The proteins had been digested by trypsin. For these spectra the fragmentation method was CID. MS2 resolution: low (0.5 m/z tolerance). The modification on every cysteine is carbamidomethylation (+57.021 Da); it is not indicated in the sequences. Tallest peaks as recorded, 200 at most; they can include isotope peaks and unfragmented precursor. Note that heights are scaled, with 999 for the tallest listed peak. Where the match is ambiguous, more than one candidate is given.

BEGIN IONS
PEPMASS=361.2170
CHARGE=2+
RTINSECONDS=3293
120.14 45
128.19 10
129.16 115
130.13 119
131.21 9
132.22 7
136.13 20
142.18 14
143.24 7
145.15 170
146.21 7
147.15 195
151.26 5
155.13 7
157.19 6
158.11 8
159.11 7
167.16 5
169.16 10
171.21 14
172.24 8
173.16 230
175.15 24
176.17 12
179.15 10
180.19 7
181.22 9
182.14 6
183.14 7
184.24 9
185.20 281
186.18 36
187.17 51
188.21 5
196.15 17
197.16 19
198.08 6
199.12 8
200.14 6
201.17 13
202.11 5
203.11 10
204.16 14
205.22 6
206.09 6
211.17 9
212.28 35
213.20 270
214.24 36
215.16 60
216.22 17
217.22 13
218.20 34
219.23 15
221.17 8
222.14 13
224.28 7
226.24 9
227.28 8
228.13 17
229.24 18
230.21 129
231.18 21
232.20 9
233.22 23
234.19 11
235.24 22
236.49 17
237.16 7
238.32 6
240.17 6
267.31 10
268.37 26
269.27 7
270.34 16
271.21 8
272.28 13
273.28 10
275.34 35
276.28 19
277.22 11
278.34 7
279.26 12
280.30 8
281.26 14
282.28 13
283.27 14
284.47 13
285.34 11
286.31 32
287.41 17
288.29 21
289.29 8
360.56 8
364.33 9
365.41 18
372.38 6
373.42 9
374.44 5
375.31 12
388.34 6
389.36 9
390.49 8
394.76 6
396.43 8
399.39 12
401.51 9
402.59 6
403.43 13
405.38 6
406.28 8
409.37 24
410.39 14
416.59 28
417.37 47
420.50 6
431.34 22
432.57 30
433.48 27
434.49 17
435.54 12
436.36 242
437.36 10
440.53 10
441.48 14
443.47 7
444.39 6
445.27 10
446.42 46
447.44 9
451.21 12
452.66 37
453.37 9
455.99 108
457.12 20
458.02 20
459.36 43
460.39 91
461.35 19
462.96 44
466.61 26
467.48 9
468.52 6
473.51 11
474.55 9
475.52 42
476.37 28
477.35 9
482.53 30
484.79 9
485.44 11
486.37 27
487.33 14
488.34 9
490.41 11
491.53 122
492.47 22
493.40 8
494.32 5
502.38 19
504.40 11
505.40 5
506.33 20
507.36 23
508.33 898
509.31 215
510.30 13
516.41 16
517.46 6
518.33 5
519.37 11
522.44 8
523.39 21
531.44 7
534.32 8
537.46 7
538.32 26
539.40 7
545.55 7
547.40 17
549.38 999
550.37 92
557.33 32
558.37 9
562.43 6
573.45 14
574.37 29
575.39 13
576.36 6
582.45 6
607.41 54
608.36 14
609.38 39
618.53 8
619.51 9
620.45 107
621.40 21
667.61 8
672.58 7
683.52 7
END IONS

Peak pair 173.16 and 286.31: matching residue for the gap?
It works out to 113.15, which fits leucine or isoleucine (L/I) (residue mass 113.08).

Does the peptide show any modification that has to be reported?
No, there is none to report.

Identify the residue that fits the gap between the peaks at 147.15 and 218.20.
The observed gap, 71.05, agrees with the residue mass of alanine (A), 71.04.

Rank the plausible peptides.
TALAFAK (0.99)

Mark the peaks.
Imm-F 120.14, y1-18 129.16, y1-17 130.13, a2 145.15, y1 147.15, b2 173.16, y2 218.20, b3 286.31, y4 436.36, y4 M+1 437.36, b5-18 486.37, y5 549.38, y5 M+1 550.37, b6-18 557.33, b6-18 M+1 558.37, y6 620.45, y6 M+1 621.40

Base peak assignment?
At m/z 549.38 the ion is y5, which denotes the last 5 residues (LAFAK), charge 1+.

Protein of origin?
SAM-dependent methyltransferase (B9G79_02965, A0A1Z3N556, Bdellovibrio bacteriovorus), residues 297 to 303; number of other genes with the same peptide: 2.